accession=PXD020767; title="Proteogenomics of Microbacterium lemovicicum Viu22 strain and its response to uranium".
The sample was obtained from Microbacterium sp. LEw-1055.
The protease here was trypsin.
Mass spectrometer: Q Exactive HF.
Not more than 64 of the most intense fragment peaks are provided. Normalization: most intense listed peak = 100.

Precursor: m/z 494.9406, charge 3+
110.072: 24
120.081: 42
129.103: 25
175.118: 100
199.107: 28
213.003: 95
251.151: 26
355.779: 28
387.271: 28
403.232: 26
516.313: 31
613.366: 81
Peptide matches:
  LHGTFTVNPELVR (0.90)
Mods: none
Molecular formula: C67H107N19O19
Intensity explained: 62%
Cleavages seen: 5 of 12
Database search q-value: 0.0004
Stretches of unproven order: L1-H2, G3-N8, L11-V12
Interpreted peaks:
mz,ion
110.072,H immonium
120.081,F immonium
175.118,y1
251.151,b2
387.271,y3
516.313,y4
613.366,y5